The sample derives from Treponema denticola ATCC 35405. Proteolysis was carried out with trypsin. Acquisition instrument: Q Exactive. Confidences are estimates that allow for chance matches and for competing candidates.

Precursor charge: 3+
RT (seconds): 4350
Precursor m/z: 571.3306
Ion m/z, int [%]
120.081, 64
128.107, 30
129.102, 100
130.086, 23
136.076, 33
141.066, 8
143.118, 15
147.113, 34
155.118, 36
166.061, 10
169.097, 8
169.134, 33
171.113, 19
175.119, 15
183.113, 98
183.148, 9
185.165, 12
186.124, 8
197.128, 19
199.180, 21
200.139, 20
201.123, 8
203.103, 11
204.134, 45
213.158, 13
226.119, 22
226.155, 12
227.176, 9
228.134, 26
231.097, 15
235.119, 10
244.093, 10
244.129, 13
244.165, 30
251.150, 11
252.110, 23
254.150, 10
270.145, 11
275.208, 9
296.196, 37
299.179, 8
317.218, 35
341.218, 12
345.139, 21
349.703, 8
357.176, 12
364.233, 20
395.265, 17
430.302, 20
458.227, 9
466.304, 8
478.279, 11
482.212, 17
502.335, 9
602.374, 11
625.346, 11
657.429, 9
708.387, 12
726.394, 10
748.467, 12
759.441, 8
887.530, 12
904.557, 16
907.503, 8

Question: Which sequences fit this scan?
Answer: LIHNFTVTENIILGK (99%)

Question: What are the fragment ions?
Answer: 120.08: immonium F | 129.10: y1-H2O | 130.09: y1-NH3 | 147.11: y1 | 186.12: y2-H2O | 199.18: a2 | 204.13: y2 | 227.18: b2 | 317.22: y3 | 341.22: internal NII | 345.14: internal TEN | 357.18: internal ENI | 364.23: b3 | 430.30: y4 | 458.23: internal TENI | 478.28: b4 | 625.35: b5 | 657.43: y6 | 708.39: b6-H2O | 726.39: b6

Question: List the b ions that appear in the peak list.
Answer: b2, b3, b4, b5 and b6.

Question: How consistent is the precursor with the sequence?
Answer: The calculated m/z is 571.3296, so the error is +1.8 ppm.

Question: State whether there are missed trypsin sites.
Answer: No missed cleavages.

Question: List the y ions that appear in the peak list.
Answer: y1, y2, y3, y4 and y6.